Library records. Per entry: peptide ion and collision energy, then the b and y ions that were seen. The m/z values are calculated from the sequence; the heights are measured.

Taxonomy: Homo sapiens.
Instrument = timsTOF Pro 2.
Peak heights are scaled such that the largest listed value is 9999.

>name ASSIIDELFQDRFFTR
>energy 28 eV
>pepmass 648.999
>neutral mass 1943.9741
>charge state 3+
MZ, I(rel), Ion
359.193, 2300, b4
472.277, 1496, b5
485.249, 3139, y7(2+)
558.783, 1678, y8(2+)
570.303, 1678, y4
587.304, 2080, b6
615.325, 3796, y9(2+)
679.846, 4306, y10(2+)
726.405, 1241, y5
737.360, 4526, y11(2+)
793.902, 9999, y12(2+)
850.444, 2737, y13(2+)
893.960, 5366, y14(2+)
937.476, 2445, y15(2+)

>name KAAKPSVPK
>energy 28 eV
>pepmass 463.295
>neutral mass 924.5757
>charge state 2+
MZ, I(rel), Ion
244.166, 4648, y2
343.234, 3838, y3
399.271, 2324, b4
527.319, 5297, y5
655.414, 2920, y6
682.425, 9999, b7
726.451, 1351, y7
779.477, 6430, b8
797.488, 9511, y8

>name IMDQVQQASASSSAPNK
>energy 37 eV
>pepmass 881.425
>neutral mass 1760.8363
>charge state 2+
MZ, I(rel), Ion
245.132, 9999, b2
690.342, 3625, y7
761.379, 5873, y8
848.411, 5126, y9
1175.565, 1250, y12

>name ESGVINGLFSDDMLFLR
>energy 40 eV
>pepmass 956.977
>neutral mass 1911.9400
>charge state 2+
MZ, I(rel), Ion
373.172, 6586, b4
435.271, 5732, y3
486.256, 9999, b5
548.355, 5854, y4
679.396, 6098, y5
770.404, 2805, b8
794.423, 3293, y6
909.450, 1219, y7
917.473, 1219, b9
996.482, 5488, y8
1004.505, 5610, b10
1143.550, 7197, y9
1256.634, 5610, y10
1427.699, 1219, y12